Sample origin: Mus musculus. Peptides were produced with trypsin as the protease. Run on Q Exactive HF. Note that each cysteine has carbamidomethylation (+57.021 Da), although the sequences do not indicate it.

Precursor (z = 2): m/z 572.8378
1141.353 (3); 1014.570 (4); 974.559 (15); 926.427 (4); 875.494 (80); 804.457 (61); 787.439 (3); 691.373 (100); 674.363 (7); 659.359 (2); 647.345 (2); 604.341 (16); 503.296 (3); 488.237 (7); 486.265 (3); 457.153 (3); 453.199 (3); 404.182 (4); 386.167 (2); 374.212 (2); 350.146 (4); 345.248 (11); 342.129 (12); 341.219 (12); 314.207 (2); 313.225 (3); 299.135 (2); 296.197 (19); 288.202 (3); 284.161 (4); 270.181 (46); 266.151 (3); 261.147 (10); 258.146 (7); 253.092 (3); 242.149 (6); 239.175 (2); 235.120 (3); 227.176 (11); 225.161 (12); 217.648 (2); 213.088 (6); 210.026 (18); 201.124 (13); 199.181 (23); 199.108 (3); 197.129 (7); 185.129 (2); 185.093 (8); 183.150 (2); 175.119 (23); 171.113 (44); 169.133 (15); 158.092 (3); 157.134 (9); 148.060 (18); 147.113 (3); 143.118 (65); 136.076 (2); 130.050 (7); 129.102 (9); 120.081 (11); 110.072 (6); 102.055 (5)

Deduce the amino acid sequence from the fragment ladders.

Precursor: m/z 572.8378; charge: 2+; neutral mass: 1143.661 Da.

We read the y series from the C-terminus, starting from water plus a proton (19.018):
y1 175.119: +156.101 = R
y2 288.202: +113.083 = L/I
y4 503.296: +215.094 = a gap that may be N + T, or Q + S (this step gives no order)
y5 604.341: +101.045 = T
y6 691.373: +87.032 = S
y7 804.457: +113.084 = L/I
y8 875.494: +71.037 = A
y9 974.559: +99.065 = V
Last y -> MH+ (whole peptide): 170.11 = a gap that may be A + V, or G + L/I (this step gives no order)

Take a proton (1.007) as the start and read the b series from the N-terminus:
b2 171.113: +170.106 = a gap that may be A + V, or G + L/I (this step gives no order)
b3 270.181: +99.068 = V
b4 341.219: +71.038 = A

These steps get as far as <gap 170.106>VALST<gap 215.094>LR, leaving the gaps open. L is written for L/I.

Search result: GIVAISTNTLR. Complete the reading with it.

- GI: calculated 170.106, observed 170.106
- NT: calculated 215.091, observed 215.094
Peptide mass: 1143.661 Da (calculated).

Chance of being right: 99%
Assignments:
143.12: a2
157.13: AI-CO internal
158.09: y1-NH3
171.11: b2
175.12: y1
185.13: AI internal
201.12: IS internal
270.18: b3
288.20: y2
313.23: a4
341.22: b4
486.27: y4-NH3
503.30: y4
604.34: y5
691.37: y6
804.46: y7
875.49: y8
974.56: y9